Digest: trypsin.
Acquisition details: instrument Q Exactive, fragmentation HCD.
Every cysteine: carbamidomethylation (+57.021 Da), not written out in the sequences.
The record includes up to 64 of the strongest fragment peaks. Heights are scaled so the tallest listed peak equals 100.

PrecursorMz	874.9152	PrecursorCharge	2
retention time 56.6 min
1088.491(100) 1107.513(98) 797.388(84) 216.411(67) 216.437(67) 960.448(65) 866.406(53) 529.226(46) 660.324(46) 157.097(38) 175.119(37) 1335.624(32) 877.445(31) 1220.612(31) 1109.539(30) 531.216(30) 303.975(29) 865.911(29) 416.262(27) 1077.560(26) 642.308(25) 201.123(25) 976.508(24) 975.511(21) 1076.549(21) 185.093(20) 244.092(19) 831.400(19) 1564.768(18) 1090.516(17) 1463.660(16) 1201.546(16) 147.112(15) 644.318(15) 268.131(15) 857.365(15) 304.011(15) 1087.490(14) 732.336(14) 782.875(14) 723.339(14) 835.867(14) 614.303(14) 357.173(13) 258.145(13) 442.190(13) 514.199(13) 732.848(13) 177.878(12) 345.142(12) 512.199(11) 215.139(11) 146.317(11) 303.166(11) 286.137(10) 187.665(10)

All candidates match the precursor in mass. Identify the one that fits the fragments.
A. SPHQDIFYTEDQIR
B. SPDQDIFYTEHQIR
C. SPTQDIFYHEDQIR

Best fit: C
Looking at matched b and y ions, we get 7 for A, 6 for B and 16 for C.

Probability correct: 99%
Ion assignments: 157.097 -> a2, 175.119 -> y1, 185.093 -> b2, 244.092 -> int(QD), 258.145 -> a3, 268.131 -> b3-H2O, 286.137 -> b3, 345.142 -> int(TQD), 416.262 -> y3, 442.190 -> int(PTQD), 512.199 -> b5-NH3, 529.226 -> b5, 642.308 -> b6, 660.324 -> y5, 723.339 -> y11-H2O++, 732.336 -> y11++, 782.875 -> y12++, 797.388 -> y6, 831.400 -> y13++, 865.911 -> precursor-H2O++, 866.406 -> precursor-NH3++, 960.448 -> y7, 1090.516 -> y8-NH3, 1107.513 -> y8, 1220.612 -> y9, 1335.624 -> y10, 1564.768 -> y12